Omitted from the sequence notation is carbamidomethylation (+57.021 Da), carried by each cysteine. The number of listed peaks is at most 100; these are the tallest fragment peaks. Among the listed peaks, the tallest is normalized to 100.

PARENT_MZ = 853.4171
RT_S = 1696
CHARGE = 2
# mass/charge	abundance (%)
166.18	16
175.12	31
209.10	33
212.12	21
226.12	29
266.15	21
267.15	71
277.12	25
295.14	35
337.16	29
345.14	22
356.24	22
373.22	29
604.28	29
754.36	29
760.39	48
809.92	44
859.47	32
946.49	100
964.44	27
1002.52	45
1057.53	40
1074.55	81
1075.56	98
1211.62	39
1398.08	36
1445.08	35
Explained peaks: y1 (175.12), y6 (760.39), y7 (859.47), y8 (946.49), y9 (1074.55), y10 (1211.62), b2 (295.14), y9-NH3 (1057.53), a2 (267.15), internal AH (209.10), internal FE (277.12), internal AHQ (337.16), y9 M+1 (1075.56)
Ranking: {"FFEAHQSVSEQLQR": "near certain"}
Modified residues: none
Monoisotopic mass: 1704.8220 Da
Mass error: -1.4 ppm
Bonds covered: 7 of 13
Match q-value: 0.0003
Protein's organism: Madurella mycetomatis
Observed mass: 1704.820 Da

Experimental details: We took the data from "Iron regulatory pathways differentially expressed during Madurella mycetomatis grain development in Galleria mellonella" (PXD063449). The biological source of the sample is Madurella mycetomatis. Mycelia grown 7 days in iron-deplete medium, ground in liquid nitrogen, SDS lysis, FASP tryptic digest; 250 ng peptides on Dionex RSLCnano with Q Exactive, 2 h 13 min gradient, Top15 DDA; Proteome Discoverer search. The sample: strain: MM55; material: mycelia; treatment: iron limitation; time: 7 days; medium: iron-deplete yeast nitrogen base with glucose and glutamine, pH 6.5; extract: SDS lysate, FASP tryptic digest. The protease here was trypsin. Acquisition: HCD on Q Exactive.